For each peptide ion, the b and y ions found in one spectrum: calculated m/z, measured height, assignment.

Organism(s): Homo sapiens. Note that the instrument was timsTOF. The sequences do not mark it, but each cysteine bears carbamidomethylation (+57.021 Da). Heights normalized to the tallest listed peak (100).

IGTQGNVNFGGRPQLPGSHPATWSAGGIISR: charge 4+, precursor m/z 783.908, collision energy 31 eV
545.341 (22) [y5]
571.283 (20) [b6]
601.307 (30) [b12++]
602.362 (27) [y6]
608.328 (41) [y12++]
673.399 (17) [y7]
760.431 (26) [y8]
784.395 (100) [b8]
797.410 (31) [y16++]
959.488 (45) [b19++]
966.508 (29) [y19++]
988.485 (17) [b10]
1047.558 (43) [y10]
1101.580 (37) [y22++]
1118.595 (13) [y11]

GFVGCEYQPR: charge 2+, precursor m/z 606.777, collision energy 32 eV
304.166 (36) [b3]
361.187 (61) [b4]
400.230 (19) [y3]
521.218 (33) [b5]
563.294 (24) [y4]
650.260 (52) [b6]
692.336 (17) [y5]
813.324 (21) [b7]
852.367 (21) [y6]
909.388 (100) [y7]
941.382 (24) [b8]
1008.457 (19) [y8]
1038.435 (12) [b9]

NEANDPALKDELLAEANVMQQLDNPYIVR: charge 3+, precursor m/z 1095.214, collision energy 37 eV
244.093 (23) [b2]
274.187 (20) [y2]
387.271 (85) [y3]
429.173 (32) [b4]
544.200 (28) [b5]
550.335 (18) [y4]
623.333 (61) [y10++]
647.388 (100) [y5]
655.815 (27) [b12++]
688.853 (21) [y11++]
712.290 (24) [b7]
712.357 (37) [b13++]
747.875 (31) [b14++]
761.430 (50) [y6]
795.409 (37) [y13++]
812.397 (19) [b15++]
825.374 (19) [b8]
847.915 (32) [b16++]
876.457 (22) [y7]
895.449 (31) [y15++]
904.937 (65) [b17++]
930.967 (33) [y16++]
953.469 (18) [b9]
954.471 (26) [b18++]
989.541 (29) [y8]
1019.991 (42) [b19++]
1068.496 (21) [b10]
1084.020 (16) [b20++]
1117.600 (24) [y9]
1148.050 (25) [b21++]
1204.592 (20) [b22++]
1230.134 (22) [y21++]
1245.659 (15) [y10]
1262.105 (25) [b23++]
1310.622 (13) [b12]
1319.127 (26) [b24++]
1322.194 (13) [y23++]
1370.721 (18) [y24++]
1376.699 (37) [y11]
1423.706 (24) [b13]
1449.185 (26) [b26++]
1475.767 (17) [y12]
1494.743 (16) [b14]
1505.727 (29) [b27++]
1520.774 (14) [y27++]
1555.261 (43) [b28++]
1660.848 (20) [y14]

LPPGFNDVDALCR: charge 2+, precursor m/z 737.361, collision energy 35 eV
308.197 (76) [b3]
448.234 (34) [y3]
512.287 (58) [b5]
519.271 (46) [y4]
626.330 (66) [b6]
634.298 (54) [y5]
733.366 (76) [y6]
741.357 (59) [b7]
848.393 (48) [y7]
1166.526 (33) [y10]
1263.579 (100) [y11]

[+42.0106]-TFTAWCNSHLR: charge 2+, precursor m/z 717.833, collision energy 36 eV
291.134 (41) [b2]
392.182 (49) [b3]
425.262 (19) [y3]
463.219 (46) [b4]
512.294 (77) [y4]
626.337 (100) [y5]
649.298 (30) [b5]
786.368 (85) [y6]
972.447 (62) [y7]
1043.484 (76) [y8]
1144.532 (25) [y9]
1291.600 (47) [y10]

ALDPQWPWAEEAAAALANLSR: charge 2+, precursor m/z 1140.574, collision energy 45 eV
397.208 (63) [b4]
525.267 (47) [b5]
673.399 (78) [y6]
711.346 (79) [b6]
744.436 (29) [y7]
815.473 (94) [y8]
886.510 (34) [y9]
957.548 (44) [y10]
1194.558 (50) [b10]
1286.670 (24) [y13]
1323.600 (32) [b11]
1472.749 (28) [y14]
1569.802 (100) [y15]

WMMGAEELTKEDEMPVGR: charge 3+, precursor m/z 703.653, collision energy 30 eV
318.127 (47) [b2]
428.262 (45) [y4]
449.168 (47) [b3]
506.189 (34) [b4]
559.302 (64) [y5]
581.282 (90) [y10++]
688.345 (16) [y6]
706.269 (41) [b6]
711.307 (84) [b12++]
766.867 (40) [y13++]
802.385 (85) [y14++]
803.372 (22) [y7]
830.896 (99) [y15++]
835.311 (29) [b7]
896.416 (100) [y16++]
932.414 (21) [y8]
948.395 (26) [b8]
961.936 (42) [y17++]
1161.557 (29) [y10]
1274.641 (15) [y11]

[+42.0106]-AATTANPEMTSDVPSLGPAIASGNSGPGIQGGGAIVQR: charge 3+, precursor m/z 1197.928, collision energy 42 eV
286.140 (54) [b3]
303.178 (42) [y2]
387.187 (70) [b4]
458.225 (58) [b5]
572.267 (62) [b6]
576.828 (65) [y12++]
586.367 (61) [y5]
669.320 (43) [b7]
700.410 (22) [y7]
705.876 (36) [y15++]
757.432 (79) [y8]
869.963 (62) [y19++]
885.490 (49) [y9]
929.403 (60) [b9]
954.008 (53) [y21++]
982.519 (60) [y22++]
1030.451 (100) [b10]
1055.596 (28) [y11]
1131.104 (72) [y25++]
1180.638 (83) [y26++]
1281.667 (65) [y28++]
1331.578 (51) [b13]
1510.759 (51) [y32++]

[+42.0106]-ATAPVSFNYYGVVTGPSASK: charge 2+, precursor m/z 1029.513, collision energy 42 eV
383.193 (63) [b4]
489.267 (100) [y5]
546.288 (41) [y6]
647.336 (75) [y7]
746.404 (35) [y8]
830.404 (47) [b8]
845.473 (32) [y9]
902.494 (48) [y10]
993.468 (50) [b9]
1065.557 (24) [y11]
1156.531 (34) [b10]
1213.552 (32) [b11]
1312.621 (27) [b12]

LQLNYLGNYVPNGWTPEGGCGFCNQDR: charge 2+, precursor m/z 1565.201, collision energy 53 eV
745.424 (100) [b6]
916.489 (45) [b8]
1079.552 (50) [b9]
1170.442 (58) [y10]
1178.620 (18) [b10]
1396.537 (25) [y12]
1497.585 (25) [y13]
1632.817 (24) [b14]

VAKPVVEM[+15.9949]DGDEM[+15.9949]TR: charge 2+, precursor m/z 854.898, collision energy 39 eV
423.202 (75) [y3]
495.329 (100) [b5]
552.245 (57) [y4]
594.397 (74) [b6]
839.320 (55) [y7]
870.475 (75) [b8]
985.502 (53) [b9]
1115.398 (66) [y9]
1313.535 (84) [y11]
1410.588 (71) [y12]

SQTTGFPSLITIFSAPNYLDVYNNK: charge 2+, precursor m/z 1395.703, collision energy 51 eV
538.262 (75) [y4]
622.283 (84) [b6]
637.330 (96) [y5]
752.357 (71) [y6]
806.368 (100) [b8]
865.441 (59) [y7]
919.452 (79) [b9]
1028.505 (31) [y8]
1032.536 (73) [b10]
1133.584 (42) [b11]
1239.600 (35) [y10]
1246.668 (90) [b12]
1310.638 (31) [y11]
1397.670 (45) [y12]
1544.738 (45) [y13]